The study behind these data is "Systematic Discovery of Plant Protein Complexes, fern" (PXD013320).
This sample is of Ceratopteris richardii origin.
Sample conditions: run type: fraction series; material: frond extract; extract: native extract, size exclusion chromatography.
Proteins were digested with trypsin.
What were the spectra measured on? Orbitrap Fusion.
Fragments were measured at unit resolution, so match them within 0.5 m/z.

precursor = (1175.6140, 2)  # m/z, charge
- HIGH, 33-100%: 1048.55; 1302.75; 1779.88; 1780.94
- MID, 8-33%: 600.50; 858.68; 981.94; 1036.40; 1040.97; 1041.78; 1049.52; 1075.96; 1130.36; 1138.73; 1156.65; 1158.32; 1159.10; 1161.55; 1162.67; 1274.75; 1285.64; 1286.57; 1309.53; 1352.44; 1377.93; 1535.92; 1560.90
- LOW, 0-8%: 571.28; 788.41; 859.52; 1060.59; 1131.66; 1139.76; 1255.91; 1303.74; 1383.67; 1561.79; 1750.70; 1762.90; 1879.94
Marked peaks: y(6)+ = 600.50, y(8)+ = 788.41, y(10)+ = 1048.55, y(11)+ = 1161.55, y(12)+ = 1274.75, y(14)+ = 1535.92, y(16)+ = 1779.88, b(6)+ = 571.28, b(12)+ = 1302.75, b(16)+ = 1750.70, y(16)-NH3+ = 1762.90, b(12)-NH3+ = 1285.64, y(10)+ isotope = 1049.52, y(11)+ isotope = 1162.67, b(12)-NH3+ isotope = 1286.57, b(12)+ isotope = 1303.74, y(16)+ isotope = 1780.94
Sequence: AGQSQVPFNFLLPYSTPGITGR
Certainty: 0.90
Formula: C108H164N28O31; Calculated mass: 2349.2117 Da; Explained intensity: 64%; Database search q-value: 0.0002; Measured neutral mass: 2349.213 Da; Stretches of unproven order: A1-V6, P7-F8, N9-F10, P13-Y14, S15-T16, P17-R22